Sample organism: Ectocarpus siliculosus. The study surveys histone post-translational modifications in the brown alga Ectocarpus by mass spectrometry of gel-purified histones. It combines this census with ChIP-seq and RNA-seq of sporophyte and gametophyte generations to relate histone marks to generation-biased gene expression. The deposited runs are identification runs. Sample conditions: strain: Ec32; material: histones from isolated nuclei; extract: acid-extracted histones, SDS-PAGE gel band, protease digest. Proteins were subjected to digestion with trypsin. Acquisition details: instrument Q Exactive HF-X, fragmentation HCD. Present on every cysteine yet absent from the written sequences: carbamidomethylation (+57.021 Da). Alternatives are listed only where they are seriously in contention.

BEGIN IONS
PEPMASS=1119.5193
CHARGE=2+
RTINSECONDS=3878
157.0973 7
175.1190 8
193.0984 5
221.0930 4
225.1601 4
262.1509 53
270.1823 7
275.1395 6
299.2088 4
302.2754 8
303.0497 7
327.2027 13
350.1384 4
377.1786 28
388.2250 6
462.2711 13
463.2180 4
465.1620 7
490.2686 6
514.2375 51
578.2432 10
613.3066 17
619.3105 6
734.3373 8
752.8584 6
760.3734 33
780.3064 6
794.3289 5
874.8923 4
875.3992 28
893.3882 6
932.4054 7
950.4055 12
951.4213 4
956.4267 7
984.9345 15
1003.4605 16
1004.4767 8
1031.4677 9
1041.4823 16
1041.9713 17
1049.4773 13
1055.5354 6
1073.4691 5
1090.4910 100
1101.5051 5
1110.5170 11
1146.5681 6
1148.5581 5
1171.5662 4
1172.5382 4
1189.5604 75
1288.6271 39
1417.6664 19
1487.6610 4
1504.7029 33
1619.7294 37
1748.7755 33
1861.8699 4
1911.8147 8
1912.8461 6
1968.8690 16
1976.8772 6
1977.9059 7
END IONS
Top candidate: GVLGYEDSEVVSQDFVHDSR
Posterior probability: 99%
Elemental formula: C96H144N26O36
Precursor mass error: +0.2 ppm
Share of listed intensity explained: 85%
Backbone bonds with an ion: 18 of 19
Protein's organism: Ectocarpus siliculosus
Order taken from the database: G1-V2
Fragment ions:
b2	157.0973
y1	175.1190
GY-28 internal	193.0984
GY internal	221.0930
y2	262.1509
b3	270.1823
a4	299.2088
b4	327.2027
y3	377.1786
a5	462.2711
LGYE internal	463.2180
GYED internal	465.1620
b5	490.2686
y4	514.2375
y5	613.3066
b6	619.3105
b7	734.3373
y13^2	752.8584
y6	760.3734
y15^2	874.8923
y7	875.3992
b9-18	932.4054
b9	950.4055
y16^2	956.4267
y17^2	984.9345
y8	1003.4605
b10-18	1031.4677
y18^2	1041.4823
b10	1049.4773
y9-17	1073.4691
y9	1090.4910
p-18^2	1110.5170
b11	1148.5581
y10-17	1172.5382
y10	1189.5604
y11	1288.6271
y12	1417.6664
y13	1504.7029
y14	1619.7294
y15	1748.7755
b17	1861.8699
y17	1968.8690
b18	1976.8772